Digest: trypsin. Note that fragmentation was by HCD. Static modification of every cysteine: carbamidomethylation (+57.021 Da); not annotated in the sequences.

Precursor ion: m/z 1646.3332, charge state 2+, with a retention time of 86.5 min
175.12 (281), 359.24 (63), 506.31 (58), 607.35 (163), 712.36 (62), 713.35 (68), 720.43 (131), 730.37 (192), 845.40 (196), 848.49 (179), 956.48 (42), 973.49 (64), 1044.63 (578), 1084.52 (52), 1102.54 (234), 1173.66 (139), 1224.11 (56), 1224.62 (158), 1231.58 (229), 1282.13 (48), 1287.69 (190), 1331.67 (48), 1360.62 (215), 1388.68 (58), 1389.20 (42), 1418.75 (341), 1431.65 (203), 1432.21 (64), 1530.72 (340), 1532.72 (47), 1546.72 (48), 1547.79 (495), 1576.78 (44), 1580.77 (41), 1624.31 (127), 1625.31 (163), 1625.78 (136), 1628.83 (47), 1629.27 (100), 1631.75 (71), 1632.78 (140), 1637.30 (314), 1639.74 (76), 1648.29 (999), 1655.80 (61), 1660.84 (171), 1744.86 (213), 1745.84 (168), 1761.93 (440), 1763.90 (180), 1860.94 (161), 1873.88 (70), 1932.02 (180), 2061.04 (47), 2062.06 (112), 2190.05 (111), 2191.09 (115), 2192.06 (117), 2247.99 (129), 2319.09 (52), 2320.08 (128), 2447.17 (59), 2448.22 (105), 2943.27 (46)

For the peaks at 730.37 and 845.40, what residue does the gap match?
The gap equals 115.03 and corresponds to aspartate (D), which has a residue mass of 115.03.

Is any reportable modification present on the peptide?
No modifications to list.

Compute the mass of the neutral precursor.
3290.652 Da. Working: subtract the proton mass 1.00728 from the m/z, then multiply by 2.

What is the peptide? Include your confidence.
LSQTSNVDKEEEAVTIEMNEPVQLTFALR [high]

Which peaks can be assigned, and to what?
175.12 -> y1 | 359.24 -> y3 | 506.31 -> y4 | 607.35 -> y5 | 712.36 -> b7-H2O | 713.35 -> b7-NH3 | 720.43 -> y6 | 730.37 -> b7 | 845.40 -> b8 | 848.49 -> y7 | 956.48 -> b9-NH3 | 973.49 -> b9 | 1044.63 -> y9 | 1084.52 -> b10-H2O | 1102.54 -> b10 | 1173.66 -> y10 | 1224.11 -> y21^2+ | 1231.58 -> b11 | 1287.69 -> y11 | 1360.62 -> b12 | 1418.75 -> y12 | 1431.65 -> b13 | 1530.72 -> b14 | 1547.79 -> y13 | 1580.77 -> y28-H2O^2+ | 1631.75 -> b15 | 1637.30 -> precursor-H2O^2+ | 1660.84 -> y14 | 1744.86 -> b16 | 1761.93 -> y15 | 1873.88 -> b17 | 1932.02 -> y17 | 2061.04 -> y18 | 2062.06 -> y18 isotope | 2247.99 -> b20

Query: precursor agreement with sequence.
The m/z calculates to 1646.3243, so the error is +5.4 ppm.

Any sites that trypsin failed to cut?
The enzyme failed to cut after K9, giving a count of 1.